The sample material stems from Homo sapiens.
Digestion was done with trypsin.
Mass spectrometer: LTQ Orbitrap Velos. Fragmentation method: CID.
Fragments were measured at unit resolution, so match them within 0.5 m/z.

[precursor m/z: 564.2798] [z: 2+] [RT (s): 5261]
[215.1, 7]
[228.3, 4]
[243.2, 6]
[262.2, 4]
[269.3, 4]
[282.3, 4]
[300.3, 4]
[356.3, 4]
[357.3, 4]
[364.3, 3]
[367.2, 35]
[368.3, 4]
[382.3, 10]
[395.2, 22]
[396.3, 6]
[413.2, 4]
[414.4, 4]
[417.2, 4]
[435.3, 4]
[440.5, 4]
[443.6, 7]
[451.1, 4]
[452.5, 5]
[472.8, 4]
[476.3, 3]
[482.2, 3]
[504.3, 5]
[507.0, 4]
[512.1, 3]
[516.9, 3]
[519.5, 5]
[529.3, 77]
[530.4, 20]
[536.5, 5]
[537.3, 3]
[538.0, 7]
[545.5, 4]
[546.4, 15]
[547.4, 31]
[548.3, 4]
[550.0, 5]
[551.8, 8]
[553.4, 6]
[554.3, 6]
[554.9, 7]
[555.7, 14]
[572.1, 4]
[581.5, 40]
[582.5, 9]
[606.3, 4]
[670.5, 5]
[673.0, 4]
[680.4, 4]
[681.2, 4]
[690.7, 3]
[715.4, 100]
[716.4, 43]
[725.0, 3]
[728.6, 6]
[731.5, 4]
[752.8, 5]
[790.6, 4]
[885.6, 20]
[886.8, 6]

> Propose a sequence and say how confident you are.
EIGLWFHPE (very strong)

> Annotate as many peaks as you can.
b2 243.2
b3-H2O 282.3
b3 300.3
y3-H2O 364.3
y3 382.3
b4-H2O 395.2
b4-H2O M+1 396.3
b4 413.2
y4 529.3
y4 M+1 530.4
precursor-H2O^2 555.7
y5 715.4
y5 M+1 716.4
y7 885.6
y7 M+1 886.8

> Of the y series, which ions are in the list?
y3, y4, y5 and y7.

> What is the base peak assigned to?
The peak at m/z 715.4 is the ion y5, which here means the last 5 residues (WFHPE), charge 1+.